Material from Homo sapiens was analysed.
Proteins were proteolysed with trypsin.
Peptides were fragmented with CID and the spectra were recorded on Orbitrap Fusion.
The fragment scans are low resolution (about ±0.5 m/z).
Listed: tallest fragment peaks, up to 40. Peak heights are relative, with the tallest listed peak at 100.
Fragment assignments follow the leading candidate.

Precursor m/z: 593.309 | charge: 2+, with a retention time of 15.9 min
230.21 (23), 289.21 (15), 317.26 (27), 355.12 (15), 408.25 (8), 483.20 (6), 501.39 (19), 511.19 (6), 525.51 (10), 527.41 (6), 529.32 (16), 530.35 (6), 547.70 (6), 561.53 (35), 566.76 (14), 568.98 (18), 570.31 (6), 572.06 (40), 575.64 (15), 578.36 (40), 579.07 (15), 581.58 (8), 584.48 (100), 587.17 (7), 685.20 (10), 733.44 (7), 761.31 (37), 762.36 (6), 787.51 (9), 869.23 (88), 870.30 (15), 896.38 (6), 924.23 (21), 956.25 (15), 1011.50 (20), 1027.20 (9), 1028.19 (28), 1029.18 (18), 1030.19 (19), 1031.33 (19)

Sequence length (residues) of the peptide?
The peptide is 8 residues long.

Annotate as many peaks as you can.
* 289.21 = a1
* 317.26 = b1
* 408.25 = y3-NH3
* 483.20 = b3-H2O
* 501.39 = b3
* 584.48 = p-H2O++
* 685.20 = y5
* 733.44 = a5
* 761.31 = b5
* 762.36 = b5 M+1
* 869.23 = y7
* 870.30 = y7 M+1
* 896.38 = a6
* 924.23 = b6
* 1011.50 = b7

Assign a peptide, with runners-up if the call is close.
[TMT6plex]-SPSPYYSR - 0.98

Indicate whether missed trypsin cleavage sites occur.
Count: 0.

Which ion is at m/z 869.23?
Assignment for m/z 869.23: y7, i.e. the last 7 residues (PSPYYSR), charge 1+.